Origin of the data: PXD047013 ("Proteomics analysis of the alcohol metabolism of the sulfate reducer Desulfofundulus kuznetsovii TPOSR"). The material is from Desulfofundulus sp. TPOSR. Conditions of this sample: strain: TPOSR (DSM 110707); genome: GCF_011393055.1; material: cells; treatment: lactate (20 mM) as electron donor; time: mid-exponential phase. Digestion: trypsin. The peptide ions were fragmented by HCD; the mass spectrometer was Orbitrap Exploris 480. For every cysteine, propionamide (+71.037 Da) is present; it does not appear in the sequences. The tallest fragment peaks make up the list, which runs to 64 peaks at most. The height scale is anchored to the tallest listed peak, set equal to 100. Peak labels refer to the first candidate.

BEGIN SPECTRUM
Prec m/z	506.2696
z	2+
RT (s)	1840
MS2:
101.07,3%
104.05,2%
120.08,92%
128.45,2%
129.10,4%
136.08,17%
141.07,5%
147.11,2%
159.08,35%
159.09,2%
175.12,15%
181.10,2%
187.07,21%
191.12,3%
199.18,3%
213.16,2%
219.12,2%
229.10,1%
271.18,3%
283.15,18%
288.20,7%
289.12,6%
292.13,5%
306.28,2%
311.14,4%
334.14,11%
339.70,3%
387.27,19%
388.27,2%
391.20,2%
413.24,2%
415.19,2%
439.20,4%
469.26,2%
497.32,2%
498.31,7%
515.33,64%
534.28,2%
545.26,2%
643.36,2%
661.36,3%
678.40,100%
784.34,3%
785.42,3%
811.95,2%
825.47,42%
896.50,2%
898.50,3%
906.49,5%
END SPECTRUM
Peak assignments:
| m/z | ion |
|---|---|
| 175.12 | y1 |
| 288.20 | y2 |
| 387.27 | y3 |
| 515.33 | y4 |
| 678.40 | y5 |
| 339.70 | y5++ |
| 825.47 | y6 |
| 413.24 | y6++ |
| 896.50 | y7 |
| 187.07 | b2 |
| 334.14 | b3 |
| 271.18 | y2-NH3 |
| 497.32 | y4-H2O |
| 498.31 | y4-NH3 |
| 661.36 | y5-NH3 |
| 159.08 | a2 |
| 191.12 | int AF-CO |
| 213.16 | int VL |
| 219.12 | int AF |
| 283.15 | int FY-CO |
| 292.13 | int YQ |
| 311.14 | int FY |
| 391.20 | int YQV |
| 439.20 | int FYQ |
| 101.07 | imm. Q |
| 120.08 | imm. F |
| 136.08 | imm. Y |
Matches:
1. DAFYQVLR (prob. 99%)
Modifications: none
Formula: C47H70N12O13
Calculated monoisotopic mass: 1010.5185 Da
Precursor error: +6.0 ppm
Share of listed intensity explained: 89%
Bonds covered: 7 of 7
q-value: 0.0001
Measured neutral mass: 1010.525 Da
Order not shown by the fragments: none